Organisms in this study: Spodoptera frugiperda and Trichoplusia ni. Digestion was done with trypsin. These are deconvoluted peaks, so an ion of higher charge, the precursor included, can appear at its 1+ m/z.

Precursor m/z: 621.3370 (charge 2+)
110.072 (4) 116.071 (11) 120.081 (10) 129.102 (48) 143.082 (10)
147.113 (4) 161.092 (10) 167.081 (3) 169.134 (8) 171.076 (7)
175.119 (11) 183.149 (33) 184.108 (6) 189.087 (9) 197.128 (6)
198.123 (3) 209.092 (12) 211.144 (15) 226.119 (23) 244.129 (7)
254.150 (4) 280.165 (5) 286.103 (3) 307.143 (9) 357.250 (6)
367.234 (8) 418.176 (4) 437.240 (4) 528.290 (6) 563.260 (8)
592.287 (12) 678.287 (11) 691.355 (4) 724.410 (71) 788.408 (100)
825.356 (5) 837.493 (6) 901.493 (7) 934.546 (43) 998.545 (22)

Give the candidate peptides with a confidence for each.
DKPLPVAM[+15.9949]GAAR (prob. 98%)

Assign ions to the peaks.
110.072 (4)[n/a] 116.071 (11)[n/a] 120.081 (10)[n/a] 129.102 (48)[n/a] 143.082 (10)[n/a]
147.113 (4)[n/a] 161.092 (10)[n/a] 167.081 (3)[n/a] 169.134 (8)[n/a] 171.076 (7)[n/a]
175.119 (11)[y1+] 183.149 (33)[n/a] 184.108 (6)[n/a] 189.087 (9)[n/a] 197.128 (6)[n/a]
198.123 (3)[n/a] 209.092 (12)[n/a] 211.144 (15)[n/a] 226.119 (23)[b2-H2O+] 244.129 (7)[b2+]
254.150 (4)[n/a] 280.165 (5)[n/a] 286.103 (3)[n/a] 307.143 (9)[n/a] 357.250 (6)[n/a]
367.234 (8)[n/a] 418.176 (4)[n/a] 437.240 (4)[b4-NH3+] 528.290 (6)[y6-CH4SO+] 563.260 (8)[n/a]
592.287 (12)[y6+] 678.287 (11)[n/a] 691.355 (4)[y7+] 724.410 (71)[y8-CH4SO+] 788.408 (100)[y8+]
825.356 (5)[n/a] 837.493 (6)[y9-CH4SO+] 901.493 (7)[y9+] 934.546 (43)[y10-CH4SO+] 998.545 (22)[y10+]

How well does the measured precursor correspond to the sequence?
The error is -0.3 ppm, given a calculated m/z of 621.3372.

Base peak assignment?
Identity of m/z 788.408: y8+ - the last 8 residues (PVAMGAAR), charge 1+.